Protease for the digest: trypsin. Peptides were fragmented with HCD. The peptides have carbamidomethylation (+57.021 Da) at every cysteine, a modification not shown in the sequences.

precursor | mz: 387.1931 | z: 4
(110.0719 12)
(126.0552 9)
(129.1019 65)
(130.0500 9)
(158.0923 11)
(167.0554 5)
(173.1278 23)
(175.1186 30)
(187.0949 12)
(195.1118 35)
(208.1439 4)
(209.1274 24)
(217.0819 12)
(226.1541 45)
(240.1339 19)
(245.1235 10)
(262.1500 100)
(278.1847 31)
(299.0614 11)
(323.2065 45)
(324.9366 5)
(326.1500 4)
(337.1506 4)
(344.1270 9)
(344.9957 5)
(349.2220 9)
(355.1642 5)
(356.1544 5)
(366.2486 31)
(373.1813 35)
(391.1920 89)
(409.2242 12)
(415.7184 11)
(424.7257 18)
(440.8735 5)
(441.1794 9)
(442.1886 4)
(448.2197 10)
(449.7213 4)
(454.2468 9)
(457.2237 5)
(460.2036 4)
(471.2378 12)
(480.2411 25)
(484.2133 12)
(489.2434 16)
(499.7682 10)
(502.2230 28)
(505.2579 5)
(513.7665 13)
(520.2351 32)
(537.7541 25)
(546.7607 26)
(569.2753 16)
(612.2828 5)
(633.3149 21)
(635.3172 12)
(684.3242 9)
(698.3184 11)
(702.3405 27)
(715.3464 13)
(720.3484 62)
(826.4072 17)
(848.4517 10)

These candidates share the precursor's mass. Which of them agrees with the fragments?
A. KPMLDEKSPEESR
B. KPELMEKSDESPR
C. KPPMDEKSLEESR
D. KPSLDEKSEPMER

Pick C, KPPMDEKSLEESR. How many b and y ions match? 7 for A, 3 for B, 20 for C and 3 for D.

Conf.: 0.99
Interpreted peaks: y1-NH3 158.0923 | y1 175.1186 | y3-H2O++ 187.0949 | int PP 195.1118 | b2-H2O 208.1439 | b2-NH3 209.1274 | int ES 217.0819 | b2 226.1541 | y2-NH3 245.1235 | y2 262.1500 | b3 323.2065 | int PPM 326.1500 | int PMD 344.1270 | y3-H2O 373.1813 | y3 391.1920 | y7-H2O++ 415.7184 | y7++ 424.7257 | y11+++ 440.8735 | int PPMD 441.1794 | b8-H2O++ 448.2197 | b4 454.2468 | b8++ 457.2237 | int DEKS 460.2036 | y8-H2O++ 480.2411 | y8++ 489.2434 | y4-H2O 502.2230 | b9-NH3++ 505.2579 | b9++ 513.7665 | y4 520.2351 | y9-H2O++ 537.7541 | y9++ 546.7607 | b5 569.2753 | y10++ 612.2828 | y5 633.3149 | b6 698.3184 | y6-H2O 702.3405 | y6 720.3484 | b7 826.4072 | y7 848.4517